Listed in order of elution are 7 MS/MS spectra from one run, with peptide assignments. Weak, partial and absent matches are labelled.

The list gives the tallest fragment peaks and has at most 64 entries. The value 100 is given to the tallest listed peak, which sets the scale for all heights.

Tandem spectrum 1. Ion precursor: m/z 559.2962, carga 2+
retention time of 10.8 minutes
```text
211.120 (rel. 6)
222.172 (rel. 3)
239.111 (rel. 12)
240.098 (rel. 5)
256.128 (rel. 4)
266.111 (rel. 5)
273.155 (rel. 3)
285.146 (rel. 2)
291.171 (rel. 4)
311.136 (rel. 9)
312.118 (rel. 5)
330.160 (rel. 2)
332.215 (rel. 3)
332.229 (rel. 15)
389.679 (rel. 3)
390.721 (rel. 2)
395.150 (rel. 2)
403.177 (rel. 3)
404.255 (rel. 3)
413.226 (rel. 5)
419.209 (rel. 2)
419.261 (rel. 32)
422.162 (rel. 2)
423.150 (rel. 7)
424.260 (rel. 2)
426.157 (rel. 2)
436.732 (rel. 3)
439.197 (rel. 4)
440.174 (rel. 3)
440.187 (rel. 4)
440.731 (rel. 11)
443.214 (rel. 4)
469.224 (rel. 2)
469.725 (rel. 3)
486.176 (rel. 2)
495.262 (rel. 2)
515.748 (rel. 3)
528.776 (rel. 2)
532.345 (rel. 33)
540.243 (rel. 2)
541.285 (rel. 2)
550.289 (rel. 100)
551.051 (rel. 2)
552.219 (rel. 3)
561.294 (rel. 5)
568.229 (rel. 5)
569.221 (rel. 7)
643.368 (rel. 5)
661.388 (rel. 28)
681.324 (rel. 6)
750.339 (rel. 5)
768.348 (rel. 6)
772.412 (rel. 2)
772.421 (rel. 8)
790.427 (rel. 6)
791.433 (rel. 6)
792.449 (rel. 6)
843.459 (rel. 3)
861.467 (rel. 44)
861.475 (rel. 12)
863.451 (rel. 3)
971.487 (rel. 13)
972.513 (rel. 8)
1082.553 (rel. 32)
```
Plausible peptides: unidentified
Observed mass: 1116.578 Da

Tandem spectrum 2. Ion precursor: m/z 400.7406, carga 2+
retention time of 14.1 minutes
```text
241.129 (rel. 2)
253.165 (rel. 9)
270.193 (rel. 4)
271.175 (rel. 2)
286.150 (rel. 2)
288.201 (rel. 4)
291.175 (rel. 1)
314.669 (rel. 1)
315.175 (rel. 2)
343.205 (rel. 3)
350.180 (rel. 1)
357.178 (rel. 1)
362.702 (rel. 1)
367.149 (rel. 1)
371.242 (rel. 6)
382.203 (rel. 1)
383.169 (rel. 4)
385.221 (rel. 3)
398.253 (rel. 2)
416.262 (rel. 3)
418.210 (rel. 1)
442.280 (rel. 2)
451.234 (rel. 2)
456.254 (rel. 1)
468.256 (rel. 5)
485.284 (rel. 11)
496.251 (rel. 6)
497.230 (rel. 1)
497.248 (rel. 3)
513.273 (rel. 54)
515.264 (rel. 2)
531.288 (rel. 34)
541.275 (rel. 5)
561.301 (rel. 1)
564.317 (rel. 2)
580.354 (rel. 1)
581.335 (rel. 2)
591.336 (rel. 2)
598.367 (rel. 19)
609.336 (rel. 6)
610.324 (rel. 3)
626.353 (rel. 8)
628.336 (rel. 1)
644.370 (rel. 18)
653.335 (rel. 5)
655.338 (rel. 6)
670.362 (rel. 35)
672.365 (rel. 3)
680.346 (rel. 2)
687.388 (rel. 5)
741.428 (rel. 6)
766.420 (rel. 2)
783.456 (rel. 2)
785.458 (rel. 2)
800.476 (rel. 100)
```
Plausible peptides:
  LRDAGLR (65%)
  LRGADLR (25%)
Observed mass: 799.467 Da
Annotation (best match): 253.17 = b2-NH3, 270.19 = b2, 271.18 = y2-NH3, 288.20 = y2, 357.18 = int DAGL, 385.22 = b3, 398.25 = y4-H2O, 416.26 = y4, 456.25 = b4, 485.28 = a5, 496.25 = b5-NH3, 513.27 = b5, 531.29 = y5, 598.37 = a6, 609.34 = b6-NH3, 626.35 = b6, 670.36 = y6-NH3, 687.39 = y6, 800.48 = precursor

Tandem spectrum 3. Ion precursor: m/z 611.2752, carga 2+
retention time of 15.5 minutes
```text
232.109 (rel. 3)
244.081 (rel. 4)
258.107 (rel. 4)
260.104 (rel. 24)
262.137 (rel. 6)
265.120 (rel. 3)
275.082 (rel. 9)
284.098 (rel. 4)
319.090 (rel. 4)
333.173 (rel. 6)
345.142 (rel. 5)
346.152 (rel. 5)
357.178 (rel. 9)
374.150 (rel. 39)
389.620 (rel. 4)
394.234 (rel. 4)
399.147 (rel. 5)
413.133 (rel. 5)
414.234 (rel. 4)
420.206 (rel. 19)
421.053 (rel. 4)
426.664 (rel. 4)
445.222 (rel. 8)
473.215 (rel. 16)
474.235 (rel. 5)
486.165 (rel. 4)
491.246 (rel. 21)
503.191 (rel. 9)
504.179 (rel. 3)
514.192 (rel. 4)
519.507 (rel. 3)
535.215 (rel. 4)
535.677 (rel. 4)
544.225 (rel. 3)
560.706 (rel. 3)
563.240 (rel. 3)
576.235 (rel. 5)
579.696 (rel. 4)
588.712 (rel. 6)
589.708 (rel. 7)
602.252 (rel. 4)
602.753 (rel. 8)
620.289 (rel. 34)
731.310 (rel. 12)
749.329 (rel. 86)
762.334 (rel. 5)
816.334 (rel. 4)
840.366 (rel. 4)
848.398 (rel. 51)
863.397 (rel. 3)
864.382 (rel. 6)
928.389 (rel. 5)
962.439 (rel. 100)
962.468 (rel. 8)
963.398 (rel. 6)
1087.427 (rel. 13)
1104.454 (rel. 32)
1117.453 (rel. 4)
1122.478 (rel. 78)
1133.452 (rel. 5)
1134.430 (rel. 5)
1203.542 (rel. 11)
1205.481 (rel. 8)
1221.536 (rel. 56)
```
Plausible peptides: unassigned
Observed mass: 1220.536 Da

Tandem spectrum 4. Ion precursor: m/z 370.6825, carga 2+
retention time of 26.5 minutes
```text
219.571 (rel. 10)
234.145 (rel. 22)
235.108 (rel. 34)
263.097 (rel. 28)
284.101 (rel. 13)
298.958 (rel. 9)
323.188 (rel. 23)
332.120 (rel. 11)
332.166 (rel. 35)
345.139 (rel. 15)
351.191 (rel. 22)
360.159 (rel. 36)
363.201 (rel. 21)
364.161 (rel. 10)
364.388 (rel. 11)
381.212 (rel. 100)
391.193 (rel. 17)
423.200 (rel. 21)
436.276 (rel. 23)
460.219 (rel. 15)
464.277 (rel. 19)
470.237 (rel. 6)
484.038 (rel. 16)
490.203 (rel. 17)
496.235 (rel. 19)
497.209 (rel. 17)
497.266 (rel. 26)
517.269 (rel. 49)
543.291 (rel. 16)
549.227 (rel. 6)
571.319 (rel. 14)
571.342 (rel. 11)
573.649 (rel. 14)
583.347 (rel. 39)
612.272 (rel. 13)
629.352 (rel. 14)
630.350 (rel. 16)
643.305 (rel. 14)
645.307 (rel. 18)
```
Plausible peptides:
  GSASFGSK (30%)
Observed mass: 739.350 Da
Annotation: 234.15 = y2

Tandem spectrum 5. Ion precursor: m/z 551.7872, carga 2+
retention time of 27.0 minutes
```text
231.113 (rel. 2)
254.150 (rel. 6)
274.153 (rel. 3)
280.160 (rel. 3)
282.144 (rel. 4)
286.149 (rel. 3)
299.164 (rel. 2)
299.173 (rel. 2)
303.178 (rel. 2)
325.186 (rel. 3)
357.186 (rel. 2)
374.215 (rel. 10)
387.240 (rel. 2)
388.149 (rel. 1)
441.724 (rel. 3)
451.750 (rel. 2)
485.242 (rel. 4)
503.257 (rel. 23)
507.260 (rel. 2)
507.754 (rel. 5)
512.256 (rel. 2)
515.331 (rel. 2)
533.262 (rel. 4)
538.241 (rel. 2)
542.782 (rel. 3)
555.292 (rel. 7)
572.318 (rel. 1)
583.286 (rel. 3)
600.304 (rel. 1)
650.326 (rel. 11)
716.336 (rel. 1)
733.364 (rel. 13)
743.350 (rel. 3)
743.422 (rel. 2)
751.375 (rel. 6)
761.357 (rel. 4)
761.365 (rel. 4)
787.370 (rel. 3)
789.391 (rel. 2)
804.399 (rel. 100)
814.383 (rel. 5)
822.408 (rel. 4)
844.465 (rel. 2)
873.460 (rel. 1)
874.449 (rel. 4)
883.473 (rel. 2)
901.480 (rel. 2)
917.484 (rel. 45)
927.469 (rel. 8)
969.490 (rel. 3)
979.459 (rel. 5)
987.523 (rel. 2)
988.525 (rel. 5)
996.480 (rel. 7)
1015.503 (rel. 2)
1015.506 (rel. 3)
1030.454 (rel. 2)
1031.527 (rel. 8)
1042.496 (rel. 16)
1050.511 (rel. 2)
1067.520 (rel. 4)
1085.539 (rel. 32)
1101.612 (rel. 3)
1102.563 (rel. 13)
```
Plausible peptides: none found
Observed mass: 1101.560 Da

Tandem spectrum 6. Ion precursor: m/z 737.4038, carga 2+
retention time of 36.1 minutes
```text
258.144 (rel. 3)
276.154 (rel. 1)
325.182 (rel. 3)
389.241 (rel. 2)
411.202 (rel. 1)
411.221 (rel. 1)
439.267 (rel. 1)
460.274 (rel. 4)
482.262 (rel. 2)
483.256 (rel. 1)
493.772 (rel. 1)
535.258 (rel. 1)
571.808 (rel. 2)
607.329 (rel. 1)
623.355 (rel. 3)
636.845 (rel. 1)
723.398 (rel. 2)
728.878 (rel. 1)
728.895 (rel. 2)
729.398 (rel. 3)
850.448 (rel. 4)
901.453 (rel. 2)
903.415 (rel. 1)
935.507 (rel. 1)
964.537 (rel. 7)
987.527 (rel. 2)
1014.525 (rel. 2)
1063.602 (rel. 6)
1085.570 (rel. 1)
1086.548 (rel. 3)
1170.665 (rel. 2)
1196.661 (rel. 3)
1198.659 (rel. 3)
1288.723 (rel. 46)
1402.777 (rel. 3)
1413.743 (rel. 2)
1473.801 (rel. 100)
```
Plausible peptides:
  AVAGFSVPVEQLEK (35%)
Observed mass: 1472.793 Da
Annotation: 258.14 = y2-H2O, 276.15 = y2, 389.24 = y3, 728.90 = precursor-NH3(2+), 729.40 = b8, 1085.57 = b11, 1170.67 = a12, 1198.66 = b12, 1402.78 = y13, 1473.80 = precursor

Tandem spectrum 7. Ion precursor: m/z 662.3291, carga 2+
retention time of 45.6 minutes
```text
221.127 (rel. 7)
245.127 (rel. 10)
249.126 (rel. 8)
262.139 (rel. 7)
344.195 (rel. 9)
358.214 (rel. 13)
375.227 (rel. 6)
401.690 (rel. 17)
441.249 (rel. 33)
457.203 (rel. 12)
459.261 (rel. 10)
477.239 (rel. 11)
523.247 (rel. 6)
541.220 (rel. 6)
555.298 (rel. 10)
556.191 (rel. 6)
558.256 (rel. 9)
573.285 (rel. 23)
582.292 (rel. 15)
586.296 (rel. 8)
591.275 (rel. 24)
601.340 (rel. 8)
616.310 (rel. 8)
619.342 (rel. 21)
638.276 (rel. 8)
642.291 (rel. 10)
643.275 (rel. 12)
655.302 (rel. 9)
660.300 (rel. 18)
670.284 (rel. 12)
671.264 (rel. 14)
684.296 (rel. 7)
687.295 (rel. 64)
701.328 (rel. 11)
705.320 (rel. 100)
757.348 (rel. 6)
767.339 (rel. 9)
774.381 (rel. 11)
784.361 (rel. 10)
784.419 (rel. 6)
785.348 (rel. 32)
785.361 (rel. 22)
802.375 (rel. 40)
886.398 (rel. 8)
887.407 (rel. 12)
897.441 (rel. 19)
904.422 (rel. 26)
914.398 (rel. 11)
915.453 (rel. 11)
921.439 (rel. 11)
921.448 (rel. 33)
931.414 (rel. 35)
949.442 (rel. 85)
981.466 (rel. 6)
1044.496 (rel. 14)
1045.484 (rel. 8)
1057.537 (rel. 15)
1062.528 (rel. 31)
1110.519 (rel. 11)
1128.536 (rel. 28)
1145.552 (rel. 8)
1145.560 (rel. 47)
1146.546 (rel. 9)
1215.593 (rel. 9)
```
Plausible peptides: unknown
Observed mass: 1322.644 Da

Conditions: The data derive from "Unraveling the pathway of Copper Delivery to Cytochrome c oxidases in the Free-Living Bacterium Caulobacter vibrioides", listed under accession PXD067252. The specimen is from Caulobacter vibrioides NA1000. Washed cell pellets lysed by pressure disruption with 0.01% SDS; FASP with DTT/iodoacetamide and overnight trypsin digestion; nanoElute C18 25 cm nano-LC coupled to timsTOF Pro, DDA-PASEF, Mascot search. Recorded for this sample: strain: NA1000; material: whole cells. The peptides come from proteins digested with trypsin. Spectra were acquired on timsTOF Pro.